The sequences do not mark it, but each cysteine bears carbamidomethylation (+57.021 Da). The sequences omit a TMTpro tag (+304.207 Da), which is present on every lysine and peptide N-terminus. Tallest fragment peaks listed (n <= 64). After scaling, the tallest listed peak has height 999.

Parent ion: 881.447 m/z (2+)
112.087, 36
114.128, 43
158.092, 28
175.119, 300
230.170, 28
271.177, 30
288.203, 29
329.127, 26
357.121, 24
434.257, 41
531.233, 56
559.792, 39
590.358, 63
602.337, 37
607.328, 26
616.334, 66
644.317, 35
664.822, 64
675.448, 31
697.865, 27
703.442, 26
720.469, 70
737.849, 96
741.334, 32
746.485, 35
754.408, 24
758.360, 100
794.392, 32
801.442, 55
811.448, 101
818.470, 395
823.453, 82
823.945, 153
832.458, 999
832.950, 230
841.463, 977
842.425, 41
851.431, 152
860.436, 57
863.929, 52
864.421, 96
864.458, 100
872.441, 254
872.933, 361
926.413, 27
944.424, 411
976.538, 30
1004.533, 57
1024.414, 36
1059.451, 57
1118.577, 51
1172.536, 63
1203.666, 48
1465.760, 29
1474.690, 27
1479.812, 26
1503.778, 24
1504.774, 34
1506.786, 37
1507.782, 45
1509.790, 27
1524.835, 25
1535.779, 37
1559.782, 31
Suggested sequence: ERLDGENIY(ph)IR 99%
Mods: phosphorylation on Y9; Calculated mass: 1760.8783 Da; Backbone bonds with an ion: 9 of 10; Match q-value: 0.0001; Organism: Homo sapiens
Annotated peaks: 832.458 -> prec-H3PO4++, 944.424 -> y_7, 818.470 -> b_4, 872.933 -> prec-NH3++, 175.119 -> y_1, 872.441 -> prec-H2O++, 758.360 -> y_5, 737.849 -> b_9++, 616.334 -> b_8++, 664.822 -> y_10++, 590.358 -> b_2, 1172.536 -> y_9, 1004.533 -> b_6, 1059.451 -> y_8, 531.233 -> y_3, 801.442 -> b_4-NH3, 1118.577 -> b_7, 434.257 -> b_1, 559.792 -> b_7++, 112.087 -> immonium R-NH3, 644.317 -> y_4, 741.334 -> y_5-NH3, 794.392 -> b_10++, 675.448 -> a_3, 976.538 -> a_6, 271.177 -> y_2-NH3, 288.203 -> y_2, 158.092 -> y_1-NH3, 1474.690 -> b_9, 926.413 -> y_7-H2O, 703.442 -> b_3, 329.127 -> IY(ph)-CO internal, 607.328 -> b_8-H2O++, 357.121 -> IY(ph) internal

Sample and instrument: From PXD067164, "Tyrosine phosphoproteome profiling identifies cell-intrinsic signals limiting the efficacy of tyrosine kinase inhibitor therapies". The sample analysed here came from Homo sapiens. Sample details: material: cultured cancer cells; medium: RPMI-1640 with 10% FBS; extract: phosphotyrosine peptide immunoprecipitation then Fe-NTA enrichment. The digesting enzyme was trypsin. The instrument was Orbitrap Exploris 480, and the fragmentation method was HCD.